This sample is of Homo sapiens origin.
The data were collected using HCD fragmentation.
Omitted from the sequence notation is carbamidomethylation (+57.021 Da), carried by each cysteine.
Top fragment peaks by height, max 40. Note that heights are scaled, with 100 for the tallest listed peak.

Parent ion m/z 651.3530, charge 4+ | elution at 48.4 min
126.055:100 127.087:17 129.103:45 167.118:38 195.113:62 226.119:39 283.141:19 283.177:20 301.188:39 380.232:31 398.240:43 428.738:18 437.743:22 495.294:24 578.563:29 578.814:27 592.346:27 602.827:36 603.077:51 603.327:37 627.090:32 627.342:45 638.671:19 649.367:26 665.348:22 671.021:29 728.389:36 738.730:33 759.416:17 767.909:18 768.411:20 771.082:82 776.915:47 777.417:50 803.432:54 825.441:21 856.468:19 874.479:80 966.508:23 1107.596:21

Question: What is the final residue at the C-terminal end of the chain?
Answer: Lysine, i.e. K.

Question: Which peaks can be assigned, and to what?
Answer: y1-H2O at 129.103; a2 at 167.118; b2 at 195.113; internal PQ at 226.119; internal PQG at 283.141; y3-H2O at 283.177; y3 at 301.188; y4-H2O at 380.232; y4 at 398.240; y9²⁺ at 437.743; y5 at 495.294; y24⁴⁺ at 578.563; y12-NH3²⁺ at 578.814; y6 at 592.346; y25⁴⁺ at 602.827; y25⁴⁺+i at 603.077; y25⁴⁺+2i at 603.327; y26⁴⁺ at 627.090; y26⁴⁺+i at 627.342; y7 at 649.367; b21³⁺ at 671.021; y15²⁺ at 728.389; y23³⁺ at 738.730; y24³⁺ at 771.082; y16²⁺ at 776.915; y16²⁺+i at 777.417; y25³⁺ at 803.432; y17²⁺ at 825.441; y9 at 874.479; y20²⁺ at 966.508; y23²⁺ at 1107.596

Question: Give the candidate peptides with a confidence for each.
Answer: PPPPPGKPQGPPPQGGNKPQGPPPPGK
Conf.: very strong, 99%